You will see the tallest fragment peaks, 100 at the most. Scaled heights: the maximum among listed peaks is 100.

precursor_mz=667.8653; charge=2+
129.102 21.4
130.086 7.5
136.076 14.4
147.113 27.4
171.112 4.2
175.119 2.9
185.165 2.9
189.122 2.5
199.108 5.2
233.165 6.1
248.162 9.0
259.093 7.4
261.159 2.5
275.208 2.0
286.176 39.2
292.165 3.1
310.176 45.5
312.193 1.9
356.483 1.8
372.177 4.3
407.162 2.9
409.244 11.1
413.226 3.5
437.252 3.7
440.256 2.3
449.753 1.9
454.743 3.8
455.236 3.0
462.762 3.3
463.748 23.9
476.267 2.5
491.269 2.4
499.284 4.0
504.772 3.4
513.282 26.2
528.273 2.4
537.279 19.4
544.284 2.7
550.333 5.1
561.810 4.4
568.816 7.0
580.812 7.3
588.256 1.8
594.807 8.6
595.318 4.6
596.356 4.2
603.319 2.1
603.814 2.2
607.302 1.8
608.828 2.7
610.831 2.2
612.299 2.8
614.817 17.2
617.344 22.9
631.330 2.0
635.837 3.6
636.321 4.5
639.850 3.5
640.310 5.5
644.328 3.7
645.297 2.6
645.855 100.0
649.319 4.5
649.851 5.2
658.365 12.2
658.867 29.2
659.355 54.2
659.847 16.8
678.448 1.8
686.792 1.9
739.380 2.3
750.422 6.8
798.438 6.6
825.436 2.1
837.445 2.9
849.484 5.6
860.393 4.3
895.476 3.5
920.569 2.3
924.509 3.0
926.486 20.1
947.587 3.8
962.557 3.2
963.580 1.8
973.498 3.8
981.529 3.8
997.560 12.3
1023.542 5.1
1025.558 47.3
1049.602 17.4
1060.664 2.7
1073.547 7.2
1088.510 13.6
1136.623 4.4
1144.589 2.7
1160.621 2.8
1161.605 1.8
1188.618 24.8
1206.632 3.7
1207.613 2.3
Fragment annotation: 147.113 (y1); 310.176 (y2); 409.244 (y3); 739.380 (y6); 895.476 (y7); 1023.542 (y8); 1136.623 (y9); 568.816 (y9 2+); 617.344 (y10 2+); 199.108 (b2); 312.193 (b3); 596.356 (b5); 926.486 (b8); 463.748 (b8 2+); 1025.558 (b9); 513.282 (b9 2+); 1188.618 (b10); 594.807 (b10 2+); 129.102 (y1-H2O); 130.086 (y1-NH3); 292.165 (y2-H2O); 608.828 (y10-NH3 2+); 454.743 (b8-H2O 2+); 455.236 (b8-NH3 2+); 504.772 (b9-NH3 2+); 171.112 (a2); 997.560 (a9); 1160.621 (a10); 658.867 (parent-H2O 2+); 659.355 (parent-NH3 2+); 136.076 (Imm-Y)
Best match: TPIQRAMQVYK - very strong
Molecular formula: C59H99N17O16S
Calculated monoisotopic mass: 1333.7176 Da
Precursor error: -1.2 ppm
Share of listed intensity explained: 50%
Bonds covered: 8 of 10
Order not shown by the fragments: A6-Q8

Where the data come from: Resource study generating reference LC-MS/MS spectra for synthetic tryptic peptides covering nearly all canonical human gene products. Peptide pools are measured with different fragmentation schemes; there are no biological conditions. Recorded for this sample: run type: standard. The method of fragmentation was HCD. These are synthetic peptides, not a digest.